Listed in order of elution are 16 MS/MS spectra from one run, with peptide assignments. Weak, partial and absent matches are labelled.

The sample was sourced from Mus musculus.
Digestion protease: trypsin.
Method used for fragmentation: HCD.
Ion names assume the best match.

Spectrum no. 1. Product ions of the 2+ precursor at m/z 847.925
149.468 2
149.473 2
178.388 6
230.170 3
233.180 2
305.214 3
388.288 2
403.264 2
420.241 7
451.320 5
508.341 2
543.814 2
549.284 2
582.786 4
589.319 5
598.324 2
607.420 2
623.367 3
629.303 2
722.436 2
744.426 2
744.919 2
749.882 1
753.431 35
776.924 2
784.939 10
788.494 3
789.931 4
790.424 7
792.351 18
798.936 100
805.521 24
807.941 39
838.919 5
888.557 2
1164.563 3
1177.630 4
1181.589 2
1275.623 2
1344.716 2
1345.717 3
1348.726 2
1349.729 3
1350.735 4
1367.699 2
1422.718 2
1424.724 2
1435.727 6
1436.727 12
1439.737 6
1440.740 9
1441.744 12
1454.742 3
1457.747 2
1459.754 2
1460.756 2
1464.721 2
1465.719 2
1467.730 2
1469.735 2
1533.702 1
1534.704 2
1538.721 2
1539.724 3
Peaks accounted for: y1 = 451.320, y2 = 607.420, y4 = 805.521, y4^2 = 403.264, b1 = 420.241, b2 = 549.284, y4-17 = 788.494, y5-98 = 888.557, y7-98 = 1177.630, y7-98^2 = 589.319, y7-18^2 = 629.303, b4-98 = 792.351, precursor-98^2 = 798.936, precursor-18^2 = 838.919, whole tag = 305.214
Call: [TMTpro]-DEC[Carbamidomethyl]T[Phospho]PTRK[TMTpro]
Posterior probability: 99%
Molecular formula: C55[13C]14H118N15[15N]4O25PS
Bond coverage: 5 of 7

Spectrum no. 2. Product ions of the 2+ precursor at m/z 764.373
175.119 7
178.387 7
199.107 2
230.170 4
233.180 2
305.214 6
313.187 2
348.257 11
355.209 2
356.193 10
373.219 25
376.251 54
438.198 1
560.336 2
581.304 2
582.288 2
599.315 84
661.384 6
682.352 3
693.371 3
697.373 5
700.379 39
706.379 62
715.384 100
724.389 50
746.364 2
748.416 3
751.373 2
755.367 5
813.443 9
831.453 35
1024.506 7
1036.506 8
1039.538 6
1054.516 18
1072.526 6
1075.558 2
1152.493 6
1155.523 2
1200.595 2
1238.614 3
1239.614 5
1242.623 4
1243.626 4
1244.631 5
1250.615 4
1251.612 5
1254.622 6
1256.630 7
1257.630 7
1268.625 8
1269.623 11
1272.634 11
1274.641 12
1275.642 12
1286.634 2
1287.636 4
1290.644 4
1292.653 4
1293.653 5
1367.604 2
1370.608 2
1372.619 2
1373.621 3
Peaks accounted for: y1 = 175.119, y3 = 373.219, y5 = 599.315, y10 = 1152.493, b1 = 376.251, b3 = 560.336, b4 = 661.384, b5 = 748.416, b8 = 1155.523, y3-18 = 355.209, y3-17 = 356.193, y5-18 = 581.304, y5-17 = 582.288, y6-98 = 682.352, y10-98 = 1054.516, b6-98 = 831.453, a1 = 348.257, precursor-98^2 = 715.384, precursor-18^2 = 755.367, internal-PT = 199.107, whole tag = 305.214
Call: [TMTpro]-APSTST[Phospho]PEPTR
Posterior probability: 90%
Alternatives: [TMTpro]-APSTS[Phospho]TPEPTR - 5%
Positional isomers that this scan does not fully resolve.
Molecular formula: C55[13C]7H104N15[15N]2O25P
Bond coverage: 7 of 10

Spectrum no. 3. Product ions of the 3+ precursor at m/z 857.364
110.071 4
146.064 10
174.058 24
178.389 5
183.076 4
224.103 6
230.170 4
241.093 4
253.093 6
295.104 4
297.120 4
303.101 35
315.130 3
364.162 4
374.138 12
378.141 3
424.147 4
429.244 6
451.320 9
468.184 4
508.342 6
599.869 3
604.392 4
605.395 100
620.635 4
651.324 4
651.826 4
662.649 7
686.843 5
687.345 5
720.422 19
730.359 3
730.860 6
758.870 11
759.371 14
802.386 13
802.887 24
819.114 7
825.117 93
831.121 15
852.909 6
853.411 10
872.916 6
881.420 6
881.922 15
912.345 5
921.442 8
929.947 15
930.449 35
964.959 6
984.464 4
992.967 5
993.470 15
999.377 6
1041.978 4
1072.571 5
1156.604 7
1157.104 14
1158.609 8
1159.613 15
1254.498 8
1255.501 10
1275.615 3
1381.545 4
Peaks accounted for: y1 = 451.320, y2 = 508.342, y3 = 605.395, y4 = 720.422, y5^2 = 429.244, y7 = 1072.571, y9^2 = 651.324, y10^2 = 686.843, y11^2 = 730.359, y12^2 = 758.870, y13^2 = 802.386, y14^2 = 852.909, y15^2 = 881.420, y16^2 = 929.947, b1 = 174.058, b2 = 303.101, b3 = 374.138, y16-17^2 = 921.442, y18-98^2 = 992.967, a1 = 146.064, internal-HD = 253.093, internal-EAN-18 = 297.120, internal-EAN = 315.130, internal-DSQH = 468.184, H immonium = 110.071, y9^2 iso1 = 651.826, y10^2 iso1 = 687.345, y11^2 iso1 = 730.860, y12^2 iso1 = 759.371, y13^2 iso1 = 802.887, y14^2 iso1 = 853.411
Call: [Acetyl]-MEANGS[Phospho]PGTSGSANDSQHDPGK[TMTpro]
Posterior probability: 99%
Molecular formula: C93[13C]7H158N29[15N]2O44PS
Bond coverage: 17 of 21

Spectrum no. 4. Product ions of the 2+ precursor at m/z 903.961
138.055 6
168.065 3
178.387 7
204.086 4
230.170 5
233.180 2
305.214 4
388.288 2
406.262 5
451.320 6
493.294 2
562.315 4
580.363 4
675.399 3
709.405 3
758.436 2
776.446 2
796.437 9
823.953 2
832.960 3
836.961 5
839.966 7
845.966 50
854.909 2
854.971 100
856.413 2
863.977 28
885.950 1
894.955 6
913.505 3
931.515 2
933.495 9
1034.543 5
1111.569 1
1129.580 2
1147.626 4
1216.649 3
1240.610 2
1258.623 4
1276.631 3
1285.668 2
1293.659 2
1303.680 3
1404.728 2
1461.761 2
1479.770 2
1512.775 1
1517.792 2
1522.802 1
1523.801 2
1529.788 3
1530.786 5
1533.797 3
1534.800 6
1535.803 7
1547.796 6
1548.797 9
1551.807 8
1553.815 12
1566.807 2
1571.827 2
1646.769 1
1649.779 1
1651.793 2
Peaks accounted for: y1 = 451.320, y2 = 580.363, y3 = 709.405, y4 = 796.437, y5 = 933.495, y6 = 1034.543, y7 = 1147.626, b1 = 406.262, b2 = 493.294, y8-98 = 1216.649, y9-98 = 1303.680, b3-98 = 562.315, b4-98 = 675.399, b5-98 = 776.446, b5-18 = 856.413, b6-98 = 913.505, b8-98 = 1129.580, b9-98 = 1258.623, precursor-98^2 = 854.971, precursor-18^2 = 894.955, whole tag = 305.214
Call: [TMTpro]-TSS[Phospho]LTHSEEK[TMTpro]
Posterior probability: 95%
Molecular formula: C61[13C]14H126N15[15N]4O29P
Bond coverage: 9 of 9

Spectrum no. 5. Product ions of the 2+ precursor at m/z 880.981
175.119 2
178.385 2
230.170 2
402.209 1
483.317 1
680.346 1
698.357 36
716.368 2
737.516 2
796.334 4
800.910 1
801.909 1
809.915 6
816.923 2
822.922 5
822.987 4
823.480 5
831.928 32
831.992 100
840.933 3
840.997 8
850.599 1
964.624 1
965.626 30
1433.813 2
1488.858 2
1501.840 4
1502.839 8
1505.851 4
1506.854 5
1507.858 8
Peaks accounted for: y1 = 175.119, y7 = 796.334, b1 = 737.516, b2 = 850.599, b3 = 965.626, y4-98 = 402.209, y7-98 = 698.357, b9-98 = 1488.858, precursor-98^2 = 831.992
Call: [TMTpro]-K[TMTpro]LDPAQS[Phospho]ASR
Posterior probability: 55%
Alternatives: [TMTpro]-K[TMTpro]LDPAQSAS[Phospho]R - 45%
Positional isomers that this scan does not fully resolve.

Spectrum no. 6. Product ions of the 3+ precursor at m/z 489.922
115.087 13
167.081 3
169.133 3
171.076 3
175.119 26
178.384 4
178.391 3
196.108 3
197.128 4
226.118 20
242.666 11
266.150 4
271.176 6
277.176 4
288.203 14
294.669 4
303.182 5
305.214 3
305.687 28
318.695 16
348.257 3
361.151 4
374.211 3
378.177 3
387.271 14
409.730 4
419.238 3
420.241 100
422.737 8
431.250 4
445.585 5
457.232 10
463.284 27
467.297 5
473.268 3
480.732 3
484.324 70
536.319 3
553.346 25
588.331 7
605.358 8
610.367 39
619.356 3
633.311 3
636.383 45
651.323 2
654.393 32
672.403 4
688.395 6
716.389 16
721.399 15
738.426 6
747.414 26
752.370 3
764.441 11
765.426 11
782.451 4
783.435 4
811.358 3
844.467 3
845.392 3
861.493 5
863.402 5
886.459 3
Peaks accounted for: y1 = 175.119, y2 = 288.203, y3 = 387.271, y4 = 484.324, y4^2 = 242.666, y5 = 651.323, y6 = 752.370, b1 = 420.241, b3 = 588.331, b4 = 716.389, y2-17 = 271.176, y4-17 = 467.297, y5-98 = 553.346, y5-18 = 633.311, y5-98^2 = 277.176, y6-98 = 654.393, y7-98 = 782.451, y7-17 = 863.402, y8-17^2 = 480.732, b2-18 = 473.268, b6-98 = 886.459, a2 = 463.284, a4 = 688.395, internal-PV-28 = 169.133, internal-PV = 197.128, internal-PQ = 226.118, whole tag = 305.214
Call: [TMTpro]-DAPQTS[Phospho]PVLR
Posterior probability: 99%
Molecular formula: C54[13C]7H104N15[15N]2O22P
Bond coverage: 8 of 9

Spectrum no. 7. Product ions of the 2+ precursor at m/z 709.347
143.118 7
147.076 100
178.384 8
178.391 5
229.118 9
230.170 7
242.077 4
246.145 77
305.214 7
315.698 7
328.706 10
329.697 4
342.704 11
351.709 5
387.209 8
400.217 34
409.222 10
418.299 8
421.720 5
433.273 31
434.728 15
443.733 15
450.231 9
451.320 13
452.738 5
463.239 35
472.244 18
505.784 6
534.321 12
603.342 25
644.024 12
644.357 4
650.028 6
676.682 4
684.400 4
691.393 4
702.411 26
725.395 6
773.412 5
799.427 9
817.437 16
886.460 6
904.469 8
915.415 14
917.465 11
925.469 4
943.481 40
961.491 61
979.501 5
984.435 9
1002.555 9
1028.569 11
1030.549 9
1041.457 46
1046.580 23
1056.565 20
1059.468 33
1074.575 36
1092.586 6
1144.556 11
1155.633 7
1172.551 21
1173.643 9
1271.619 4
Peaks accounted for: y1 = 147.076, y2 = 246.145, b1 = 433.273, b2 = 534.321, b5 = 915.415, b7 = 1059.468, b8 = 1172.551, b9 = 1271.619, y2-17 = 229.118, b3-98 = 603.342, b4-98 = 702.411, b5-98 = 817.437, b6-98 = 904.469, b6-18 = 984.435, b7-98 = 961.491, b7-18 = 1041.457, b8-98 = 1074.575, b9-98 = 1173.643, a8 = 1144.556, whole tag = 305.214
Call: [TMTpro]-QTS[Phospho]VDSGIVQ
Posterior probability: 98%
Molecular formula: C50[13C]7H98N13[15N]2O24P
Bond coverage: 6 of 9
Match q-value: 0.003

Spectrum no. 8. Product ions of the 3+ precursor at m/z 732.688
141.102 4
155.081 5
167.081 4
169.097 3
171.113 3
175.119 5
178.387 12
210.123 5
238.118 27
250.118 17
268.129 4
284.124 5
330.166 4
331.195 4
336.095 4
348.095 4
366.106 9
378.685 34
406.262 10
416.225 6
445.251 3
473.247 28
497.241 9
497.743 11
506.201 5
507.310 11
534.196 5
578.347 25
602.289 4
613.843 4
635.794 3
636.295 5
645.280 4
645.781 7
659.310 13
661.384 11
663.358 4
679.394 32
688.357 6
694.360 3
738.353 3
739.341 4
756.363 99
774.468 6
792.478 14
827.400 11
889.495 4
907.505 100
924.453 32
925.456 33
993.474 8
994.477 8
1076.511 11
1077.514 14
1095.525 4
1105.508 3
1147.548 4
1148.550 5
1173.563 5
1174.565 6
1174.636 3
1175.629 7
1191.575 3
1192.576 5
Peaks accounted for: y1 = 175.119, y4 = 416.225, y5 = 473.247, y6 = 602.289, y7 = 659.310, y8 = 756.363, y8^2 = 378.685, y9 = 827.400, y10 = 924.453, y13^2 = 645.280, b1 = 406.262, b2 = 507.310, b3 = 578.347, b4 = 679.394, b5 = 792.478, b6 = 907.505, y8-18 = 738.353, y8-17 = 739.341, y11-98 = 993.474, y11-98^2 = 497.241, y13-98 = 1191.575, b4-18 = 661.384, b5-18 = 774.468, b6-18 = 889.495, b9-98 = 1174.636, internal-PA-28 = 141.102, internal-PG = 155.081, internal-PA = 169.097, internal-PGE = 284.124, internal-TLD = 330.166, internal-S[Phospho]PA = 336.095, internal-PTS[Phospho]-18 = 348.095, internal-PTS[Phospho] = 366.106, internal-PTS[Phospho]PA = 534.196, y11-98^2 iso1 = 497.743, y10 iso1 = 925.456, y11-98 iso1 = 994.477
Call: [TMTpro]-TTATLDPTS[Phospho]PAPGEGPSGR
Posterior probability: 98%
Molecular formula: C83[13C]7H148N23[15N]2O36P
Bond coverage: 14 of 18
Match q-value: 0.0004

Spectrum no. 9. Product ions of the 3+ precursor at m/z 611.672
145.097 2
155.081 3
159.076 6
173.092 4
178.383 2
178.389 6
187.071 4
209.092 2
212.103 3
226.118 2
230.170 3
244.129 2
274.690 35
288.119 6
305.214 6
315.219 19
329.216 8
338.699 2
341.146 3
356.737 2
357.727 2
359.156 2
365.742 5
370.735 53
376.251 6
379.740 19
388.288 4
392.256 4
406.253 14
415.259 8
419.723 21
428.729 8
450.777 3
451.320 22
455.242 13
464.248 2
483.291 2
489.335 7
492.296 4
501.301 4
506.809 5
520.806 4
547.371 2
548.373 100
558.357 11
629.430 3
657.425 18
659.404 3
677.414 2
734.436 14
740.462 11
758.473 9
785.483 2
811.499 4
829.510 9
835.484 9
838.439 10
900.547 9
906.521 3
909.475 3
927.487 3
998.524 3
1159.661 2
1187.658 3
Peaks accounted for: y1 = 451.320, y2 = 548.373, y2^2 = 274.690, y3 = 677.414, y4 = 734.436, y5 = 835.484, y6 = 906.521, b1 = 376.251, b2 = 489.335, b6 = 927.487, b7 = 998.524, y3-18 = 659.404, y9-18 = 1159.661, b3-98 = 558.357, b4-98 = 657.425, b5-98 = 758.473, b5-18 = 838.439, b6-98 = 829.510, b6-18 = 909.475, b7-98 = 900.547, b10-98 = 1187.658, internal-TA-28 = 145.097, internal-TA-18 = 155.081, internal-TG = 159.076, internal-TA = 173.092, internal-GE = 187.071, internal-TAA-18 = 226.118, internal-TAA = 244.129, internal-TGE = 288.119, internal-ATGE = 359.156, whole tag = 305.214
Call: [TMTpro]-ALS[Phospho]VTAATGEPK[TMTpro]
Posterior probability: 99%
Molecular formula: C65[13C]14H136N15[15N]4O27P
Bond coverage: 8 of 11
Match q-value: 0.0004

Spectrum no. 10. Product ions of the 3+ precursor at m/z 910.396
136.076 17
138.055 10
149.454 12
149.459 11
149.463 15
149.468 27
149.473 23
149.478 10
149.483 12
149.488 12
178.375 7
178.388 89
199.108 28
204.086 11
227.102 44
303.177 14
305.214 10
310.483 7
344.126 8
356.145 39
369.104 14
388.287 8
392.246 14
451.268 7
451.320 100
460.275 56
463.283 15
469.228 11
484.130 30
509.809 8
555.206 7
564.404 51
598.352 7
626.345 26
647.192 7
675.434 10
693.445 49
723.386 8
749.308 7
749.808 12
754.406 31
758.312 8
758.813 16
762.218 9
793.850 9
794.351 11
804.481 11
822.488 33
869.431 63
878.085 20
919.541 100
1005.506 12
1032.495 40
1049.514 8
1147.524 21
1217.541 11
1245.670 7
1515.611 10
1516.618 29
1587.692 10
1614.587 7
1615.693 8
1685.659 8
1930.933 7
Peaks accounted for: y1 = 451.320, y2 = 564.404, y3 = 693.445, y4 = 822.488, y5 = 919.541, y5^2 = 460.275, y6^2 = 509.809, b1 = 392.246, b2 = 463.283, b3 = 626.345, b4 = 754.406, b5 = 869.431, b6 = 1032.495, b7 = 1147.524, y3-18 = 675.434, y4-18 = 804.481, y5-18^2 = 451.268, a3 = 598.352, internal-PE-28 = 199.108, internal-PE = 227.102, internal-PEE = 356.145, internal-PEEL = 469.228, Y immonium = 136.076, whole tag = 305.214
Call: [TMTpro]-SAYQDYDS[Phospho]DS[Phospho]DVPEELK[TMTpro]
Posterior probability: 99%
Molecular formula: C99[13C]14H173N21[15N]4O48P2
Bond coverage: 13 of 16
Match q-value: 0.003

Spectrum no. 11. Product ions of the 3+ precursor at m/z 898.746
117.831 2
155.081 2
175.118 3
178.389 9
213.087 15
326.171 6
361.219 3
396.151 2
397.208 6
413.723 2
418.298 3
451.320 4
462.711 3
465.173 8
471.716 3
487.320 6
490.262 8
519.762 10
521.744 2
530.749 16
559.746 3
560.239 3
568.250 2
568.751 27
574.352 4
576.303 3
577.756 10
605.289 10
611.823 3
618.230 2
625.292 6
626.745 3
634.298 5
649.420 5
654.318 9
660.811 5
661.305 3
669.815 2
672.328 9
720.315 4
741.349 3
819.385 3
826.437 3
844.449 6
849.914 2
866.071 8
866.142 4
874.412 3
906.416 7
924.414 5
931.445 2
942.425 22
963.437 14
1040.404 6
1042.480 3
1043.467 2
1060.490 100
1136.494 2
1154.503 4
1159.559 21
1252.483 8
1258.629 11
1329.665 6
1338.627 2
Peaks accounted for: y1 = 175.118, y3 = 361.219, y4 = 490.262, y5 = 605.289, y6 = 720.315, y7 = 819.385, y8 = 906.416, y9 = 963.437, y10 = 1060.490, y10^2 = 530.749, y11 = 1159.559, y12 = 1258.629, y13 = 1329.665, b3 = 672.328, b6 = 1040.404, b8 = 1252.483, y10-18 = 1042.480, y10-17 = 1043.467, y10-18^2 = 521.744, b2-98 = 487.320, b3-98 = 574.352, b3-18 = 654.318, b4-98 = 741.349, b6-98 = 942.425, b8-98 = 1154.503, b10-98 = 1338.627, internal-PG = 155.081, internal-PD = 213.087, internal-PDL = 326.171, internal-PDLA = 397.208
Call: [TMTpro]-S[Phospho]ISS[Phospho]SNPDLAVVPGSVDDEVSR
Posterior probability: 70%
Alternatives: [TMTpro]-S[Phospho]ISSS[Phospho]NPDLAVVPGSVDDEVSR - 15%; [TMTpro]-SIS[Phospho]S[Phospho]SNPDLAVVPGSVDDEVSR - 10%
Positional isomers that this scan does not fully resolve.

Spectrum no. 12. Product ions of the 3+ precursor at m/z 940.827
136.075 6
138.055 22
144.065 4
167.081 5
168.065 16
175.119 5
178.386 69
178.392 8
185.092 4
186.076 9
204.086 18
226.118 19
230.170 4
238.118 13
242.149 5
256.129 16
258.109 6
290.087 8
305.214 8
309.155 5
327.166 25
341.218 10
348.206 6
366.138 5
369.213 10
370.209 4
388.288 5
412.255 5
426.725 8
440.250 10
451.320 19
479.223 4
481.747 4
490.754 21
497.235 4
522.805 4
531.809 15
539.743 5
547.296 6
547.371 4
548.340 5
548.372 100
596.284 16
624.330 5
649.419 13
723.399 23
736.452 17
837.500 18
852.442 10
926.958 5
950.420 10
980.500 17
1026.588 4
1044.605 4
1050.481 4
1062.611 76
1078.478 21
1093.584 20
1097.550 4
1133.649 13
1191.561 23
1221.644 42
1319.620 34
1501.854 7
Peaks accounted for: y1 = 451.320, y2 = 548.372, y3 = 649.419, y4 = 736.452, y5 = 837.500, y7 = 1062.611, y7^2 = 531.809, y8 = 1133.649, y12 = 1501.854, b5 = 950.420, b6 = 1078.478, b7 = 1191.561, b8 = 1319.620, y7-18 = 1044.605, y7-18^2 = 522.805, b3-98 = 624.330, b4-98 = 723.399, b5-98 = 852.442, b6-98 = 980.500, b7-98 = 1093.584, b8-98 = 1221.644, a6 = 1050.481, internal-PS-18 = 167.081, internal-PS = 185.092, internal-QP = 226.118, internal-PSA-18 = 238.118, internal-QL = 242.149, internal-PSA = 256.129, internal-EQ = 258.109, internal-PQT-18 = 309.155, internal-PQT = 327.166, internal-PSAL = 369.213, internal-QLQ = 370.209, internal-PSALA = 440.250, Y immonium = 136.075, whole tag = 305.214
Call: [TMTpro]-SYS[Phospho]VEQLQPSALAPQTSTPK[TMTpro]
Posterior probability: 95%
Molecular formula: C109[13C]14H201N26[15N]4O42P
Bond coverage: 11 of 19

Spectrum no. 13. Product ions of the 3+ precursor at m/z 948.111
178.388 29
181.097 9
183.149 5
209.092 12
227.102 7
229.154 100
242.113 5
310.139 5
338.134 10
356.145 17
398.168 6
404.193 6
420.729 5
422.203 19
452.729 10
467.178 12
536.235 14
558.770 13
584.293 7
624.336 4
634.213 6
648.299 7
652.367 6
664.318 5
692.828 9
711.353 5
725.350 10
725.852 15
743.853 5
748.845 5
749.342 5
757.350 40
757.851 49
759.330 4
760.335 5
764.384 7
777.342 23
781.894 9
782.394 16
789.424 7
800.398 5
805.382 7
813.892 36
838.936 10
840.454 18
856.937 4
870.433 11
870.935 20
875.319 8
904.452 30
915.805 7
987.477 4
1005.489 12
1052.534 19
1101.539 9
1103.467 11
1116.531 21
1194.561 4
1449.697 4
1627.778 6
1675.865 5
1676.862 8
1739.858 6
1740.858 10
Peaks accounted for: y2 = 229.154, y5 = 584.293, y7 = 782.394, y10 = 1103.467, b3 = 652.367, b4 = 789.424, b5 = 904.452, b5^2 = 452.729, b7 = 1116.531, b7^2 = 558.770, b9^2 = 664.318, b10^2 = 692.828, b11^2 = 757.350, b12^2 = 813.892, b13 = 1739.858, b13^2 = 870.433, y7-18 = 764.384, y10-98 = 1005.489, b5-64 = 840.454, b7-64 = 1052.534, b11-64 = 1449.697, b12-17^2 = 805.382, b13-64 = 1675.865, internal-PE-18 = 209.092, internal-PE = 227.102, internal-PDP = 310.139, internal-PEE-18 = 338.134, internal-PEE = 356.145, internal-PNGE = 398.168, internal-PNGELL = 624.336, b11^2 iso1 = 757.851, b13^2 iso1 = 870.935, b13-64 iso1 = 1676.862, b13 iso1 = 1740.858
Call: [TMTpro]-M[Oxidation]LSHDPDPNGELLPGS[Phospho]PTPEEPI
Posterior probability: 95%
Alternatives: [TMTpro]-M[Oxidation]LSHDPDPNGELLPGSPT[Phospho]PEEPI - 5%
Positional isomers that this scan does not fully resolve.
Molecular formula: C114[13C]7H190N27[15N]2O45PS
Bond coverage: 12 of 22
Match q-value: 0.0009

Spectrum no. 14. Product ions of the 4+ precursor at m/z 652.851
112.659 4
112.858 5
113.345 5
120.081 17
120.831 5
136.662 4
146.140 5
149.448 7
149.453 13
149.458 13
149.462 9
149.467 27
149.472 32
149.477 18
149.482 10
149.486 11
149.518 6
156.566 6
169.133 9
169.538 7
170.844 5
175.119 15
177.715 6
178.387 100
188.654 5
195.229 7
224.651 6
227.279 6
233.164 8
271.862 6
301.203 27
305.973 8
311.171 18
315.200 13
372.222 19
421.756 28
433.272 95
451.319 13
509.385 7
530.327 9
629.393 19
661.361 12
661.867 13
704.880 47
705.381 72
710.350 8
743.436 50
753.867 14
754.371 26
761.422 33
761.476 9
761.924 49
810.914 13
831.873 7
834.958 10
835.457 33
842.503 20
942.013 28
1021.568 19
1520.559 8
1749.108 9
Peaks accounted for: y1 = 175.119, y12^2 = 710.350, y13^2 = 753.867, b1 = 433.272, b2 = 530.327, b3 = 629.393, b4 = 743.436, b5 = 842.503, y9-98 = 1021.568, y12-98^2 = 661.361, y13-98^2 = 704.880, y14-98^2 = 761.422, y15-98^2 = 834.958, internal-PVN = 311.171, F immonium = 120.081, y12-98^2 iso1 = 661.867, y13-98^2 iso1 = 705.381, y14-98^2 iso1 = 761.924
Call: [TMTpro]-QPVNVFLSSGRPPS[Phospho]VEELLR
Posterior probability: 80%
Alternatives: [TMTpro]-QPVNVFLSS[Phospho]GRPPSVEELLR - 15%
Positional isomers that this scan does not fully resolve.

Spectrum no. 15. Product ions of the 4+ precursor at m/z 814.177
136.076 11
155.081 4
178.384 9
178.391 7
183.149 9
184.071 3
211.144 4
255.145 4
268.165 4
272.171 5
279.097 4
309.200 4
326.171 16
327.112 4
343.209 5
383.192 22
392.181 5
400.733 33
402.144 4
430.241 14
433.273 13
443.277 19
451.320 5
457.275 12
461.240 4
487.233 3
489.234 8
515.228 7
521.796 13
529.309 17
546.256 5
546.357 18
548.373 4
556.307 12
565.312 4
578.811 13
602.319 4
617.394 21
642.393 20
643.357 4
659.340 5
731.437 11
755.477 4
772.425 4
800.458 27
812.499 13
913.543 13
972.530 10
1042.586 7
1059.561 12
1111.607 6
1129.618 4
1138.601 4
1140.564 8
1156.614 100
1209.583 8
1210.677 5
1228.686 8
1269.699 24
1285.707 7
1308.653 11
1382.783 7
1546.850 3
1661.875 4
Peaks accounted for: y2 = 272.171, y3 = 343.209, y4 = 430.241, y5 = 529.309, y6 = 642.393, y7 = 755.477, y8 = 812.499, y9 = 972.530, y10 = 1059.561, y11 = 1156.614, y11^2 = 578.811, y12 = 1269.699, y13 = 1382.783, b1 = 433.273, b2 = 546.357, b3 = 617.394, b4 = 731.437, b7 = 1140.564, y2-17 = 255.145, y11-18 = 1138.601, b5-98 = 800.458, b6-98 = 913.543, b7-98 = 1042.586, b8-98 = 1129.618, b8-18 = 1209.583, b9-98 = 1228.686, b9-18 = 1308.653, b10-98 = 1285.707, internal-GP = 155.081, internal-PI-28 = 183.149, internal-PI = 211.144, internal-GPI = 268.165, internal-DY = 279.097, internal-PID = 326.171, internal-GPID = 383.192, internal-IDY = 392.181, internal-PSC[Carbamidomethyl]G = 402.144, internal-PIDY = 489.234, internal-PSC[Carbamidomethyl]GI = 515.228, internal-PIDYI = 602.319, Y immonium = 136.076
Call: [TMTpro]-QLANS[Phospho]LESVGPIDYILPSC[Carbamidomethyl]GIIVSAPR
Posterior probability: 99%
Molecular formula: C135[13C]7H235N34[15N]2O46PS
Bond coverage: 17 of 26

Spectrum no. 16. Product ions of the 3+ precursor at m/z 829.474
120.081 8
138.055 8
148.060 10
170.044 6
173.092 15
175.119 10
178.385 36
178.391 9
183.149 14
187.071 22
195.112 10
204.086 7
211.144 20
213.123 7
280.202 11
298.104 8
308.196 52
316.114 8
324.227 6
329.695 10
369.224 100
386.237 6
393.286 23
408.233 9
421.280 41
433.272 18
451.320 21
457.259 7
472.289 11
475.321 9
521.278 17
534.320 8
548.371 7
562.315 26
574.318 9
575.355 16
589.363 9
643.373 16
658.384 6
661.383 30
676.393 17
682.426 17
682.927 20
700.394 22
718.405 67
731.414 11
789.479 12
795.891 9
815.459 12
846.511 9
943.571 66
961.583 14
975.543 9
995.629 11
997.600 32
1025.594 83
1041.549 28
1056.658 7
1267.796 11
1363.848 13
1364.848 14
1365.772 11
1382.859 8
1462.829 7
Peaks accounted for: y1 = 175.119, y3 = 369.224, y9 = 1041.549, y9^2 = 521.278, y13^2 = 731.414, b1 = 433.272, b2 = 562.315, b3 = 661.383, b4 = 718.405, b5 = 815.459, b7 = 1025.594, y8-98 = 846.511, y9-98 = 943.571, y9-98^2 = 472.289, y10-98 = 1056.658, y13-98 = 1363.848, y13-98^2 = 682.426, b3-18 = 643.373, b4-18 = 700.394, a2 = 534.320, a7 = 997.600, internal-PL-28 = 183.149, internal-PP = 195.112, internal-PL = 211.144, internal-PPL = 308.196, internal-PLL = 324.227, internal-LPPL = 421.280, y13-98^2 iso1 = 682.927, y13-98 iso1 = 1364.848
Call: [TMTpro]-QEVGPPLPPLLPPLIAT[Phospho]PPR
Posterior probability: 99%
Molecular formula: C108[13C]7H190N25[15N]2O31P
Bond coverage: 9 of 19
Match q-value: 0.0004